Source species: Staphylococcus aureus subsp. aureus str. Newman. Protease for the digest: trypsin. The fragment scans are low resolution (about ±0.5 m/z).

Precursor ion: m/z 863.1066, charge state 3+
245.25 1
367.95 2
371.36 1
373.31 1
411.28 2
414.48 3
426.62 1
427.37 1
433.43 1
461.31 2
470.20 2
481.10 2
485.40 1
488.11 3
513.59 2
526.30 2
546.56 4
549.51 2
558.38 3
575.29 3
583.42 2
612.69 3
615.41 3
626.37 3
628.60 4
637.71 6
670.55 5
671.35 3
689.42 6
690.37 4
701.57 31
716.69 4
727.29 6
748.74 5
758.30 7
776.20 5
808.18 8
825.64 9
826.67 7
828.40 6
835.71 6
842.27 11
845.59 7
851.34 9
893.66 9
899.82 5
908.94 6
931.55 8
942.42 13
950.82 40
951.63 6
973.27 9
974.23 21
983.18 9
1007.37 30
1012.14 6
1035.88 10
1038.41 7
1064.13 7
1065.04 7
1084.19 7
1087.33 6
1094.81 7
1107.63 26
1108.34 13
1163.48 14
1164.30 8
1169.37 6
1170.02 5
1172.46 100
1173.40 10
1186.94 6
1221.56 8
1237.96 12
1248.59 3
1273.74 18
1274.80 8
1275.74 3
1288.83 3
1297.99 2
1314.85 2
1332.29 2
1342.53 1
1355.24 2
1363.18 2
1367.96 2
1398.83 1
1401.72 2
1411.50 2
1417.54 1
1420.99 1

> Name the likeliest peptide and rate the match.
LMESNINATVIKPSFFMDNFLR
Confidence: 99%

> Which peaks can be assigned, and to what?
- b5, 575.29
- y11++, 701.57
- y21+++, 825.64
- y15++, 893.66
- y7, 942.42
- y16++, 950.82
- b9, 974.23
- y17++, 1007.37
- y18++, 1064.13
- y19++, 1107.63
- y20-H2O++ or y20-NH3++, 1163.48
- y20++, 1172.46
- y21++, 1237.96
- y10, 1273.74
- y10 13C, 1274.80
- b12, 1314.85
- y11, 1401.72

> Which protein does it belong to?
NmrA-like domain-containing protein (NWMN_2475, A0A0H3KAP5), residues 131 to 152.

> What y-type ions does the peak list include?
y7, y10, y11, y15, y16, y17, y18, y19, y20 and y21.

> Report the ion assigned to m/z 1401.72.
The signal at m/z 1401.72 is annotated y11: the last 11 residues (KPSFFMDNFLR), charge 1+.

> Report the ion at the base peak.
m/z 1172.46 represents y20++, namely the last 20 residues (ESNINATVIKPSFFMDNFLR), charge 2+.